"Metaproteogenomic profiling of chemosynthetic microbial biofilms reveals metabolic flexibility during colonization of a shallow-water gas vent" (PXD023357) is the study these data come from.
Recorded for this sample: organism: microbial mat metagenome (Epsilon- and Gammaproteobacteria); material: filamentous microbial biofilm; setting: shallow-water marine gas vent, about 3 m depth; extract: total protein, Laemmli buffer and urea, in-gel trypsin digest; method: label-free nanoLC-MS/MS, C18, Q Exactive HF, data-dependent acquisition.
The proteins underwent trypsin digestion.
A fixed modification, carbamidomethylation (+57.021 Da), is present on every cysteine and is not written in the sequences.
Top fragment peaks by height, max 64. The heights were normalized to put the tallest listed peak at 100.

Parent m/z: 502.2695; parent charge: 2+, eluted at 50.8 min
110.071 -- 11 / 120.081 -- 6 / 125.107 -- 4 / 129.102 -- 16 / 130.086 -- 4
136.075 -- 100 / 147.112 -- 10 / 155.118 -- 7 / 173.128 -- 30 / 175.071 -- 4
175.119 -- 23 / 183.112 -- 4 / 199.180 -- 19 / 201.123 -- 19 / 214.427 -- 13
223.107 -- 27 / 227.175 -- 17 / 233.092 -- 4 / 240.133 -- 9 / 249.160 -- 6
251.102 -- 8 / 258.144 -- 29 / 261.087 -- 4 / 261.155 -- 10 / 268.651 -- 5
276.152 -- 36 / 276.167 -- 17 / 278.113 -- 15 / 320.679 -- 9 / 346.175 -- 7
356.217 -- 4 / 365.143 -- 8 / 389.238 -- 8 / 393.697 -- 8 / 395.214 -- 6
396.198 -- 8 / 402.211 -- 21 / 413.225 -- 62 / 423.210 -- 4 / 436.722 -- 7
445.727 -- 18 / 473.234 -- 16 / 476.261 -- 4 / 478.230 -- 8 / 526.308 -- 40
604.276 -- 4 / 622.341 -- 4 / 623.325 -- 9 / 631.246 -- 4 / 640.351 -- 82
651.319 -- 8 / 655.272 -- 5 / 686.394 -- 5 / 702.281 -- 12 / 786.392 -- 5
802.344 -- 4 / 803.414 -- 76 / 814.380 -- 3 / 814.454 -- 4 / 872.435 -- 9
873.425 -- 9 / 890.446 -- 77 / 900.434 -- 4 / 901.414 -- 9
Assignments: [(110.071, "imm. H"), (136.075, "imm. Y"), (173.128, "a2"), (175.119, "y1"), (183.112, "b2-H2O"), (201.123, "b2"), (223.107, "int SY-CO"), (233.092, "int SY-H2O"), (251.102, "int SY"), (276.167, "y2"), (278.113, "int YN"), (320.679, "y5^2"), (346.175, "b3-H2O"), (365.143, "int SYN"), (393.697, "y6-NH3^2"), (395.214, "y3-H2O"), (396.198, "y3-NH3"), (402.211, "y6^2"), (413.225, "y3"), (436.722, "y7-H2O^2"), (445.727, "y7^2"), (478.230, "b4"), (526.308, "y4"), (622.341, "y5-H2O"), (623.325, "y5-NH3"), (640.351, "y5"), (786.392, "y6-NH3"), (803.414, "y6"), (872.435, "y7-H2O"), (873.425, "y7-NH3"), (890.446, "y7")]
Best candidate: LSYNIHTR - confident
Mods: none | Mass error: -0.2 ppm | Matched intensity: 71% | Bonds covered: 7 of 7 | Order not fixed by the main ion series: none